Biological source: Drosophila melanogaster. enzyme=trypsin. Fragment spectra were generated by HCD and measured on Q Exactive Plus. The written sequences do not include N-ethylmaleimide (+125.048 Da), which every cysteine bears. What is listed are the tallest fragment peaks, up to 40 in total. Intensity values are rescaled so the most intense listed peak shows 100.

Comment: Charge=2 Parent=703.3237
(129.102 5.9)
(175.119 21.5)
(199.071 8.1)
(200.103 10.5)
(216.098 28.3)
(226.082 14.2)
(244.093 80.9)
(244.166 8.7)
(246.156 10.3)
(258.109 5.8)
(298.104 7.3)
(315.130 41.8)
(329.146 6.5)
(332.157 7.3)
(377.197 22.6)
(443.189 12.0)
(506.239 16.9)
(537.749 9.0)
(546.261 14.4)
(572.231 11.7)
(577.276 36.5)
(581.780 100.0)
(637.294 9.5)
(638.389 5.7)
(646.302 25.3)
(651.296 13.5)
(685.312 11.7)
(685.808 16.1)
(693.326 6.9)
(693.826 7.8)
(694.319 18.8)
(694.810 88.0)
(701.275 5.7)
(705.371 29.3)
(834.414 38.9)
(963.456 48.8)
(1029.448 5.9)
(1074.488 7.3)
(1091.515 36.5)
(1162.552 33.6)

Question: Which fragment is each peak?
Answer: 175.119 y1+, 200.103 AQ internal, 216.098 a2+, 226.082 b2-H2O+, 244.093 b2+, 246.156 y2+, 258.109 QE internal, 298.104 b3-NH3+, 315.130 b3+, 329.146 EAQ internal, 377.197 y3+, 443.189 b4+, 506.239 y4+, 537.749 y9-NH3++, 546.261 y9++, 572.231 b5+, 577.276 y5+, 581.780 y10++, 637.294 y11-H2O++, 646.302 y11++, 694.319 precursor-H2O++, 694.810 precursor-NH3++, 701.275 b6+, 705.371 y6+, 834.414 y7+, 963.456 y8+, 1029.448 b9+, 1074.488 y9-NH3+, 1091.515 y9+, 1162.552 y10+

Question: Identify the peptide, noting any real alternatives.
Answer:
1. NEAQEEKAEMAR: 0.99

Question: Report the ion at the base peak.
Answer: At m/z 581.780 the ion is y10++, which denotes the last 10 residues (AQEEKAEMAR), charge 2+.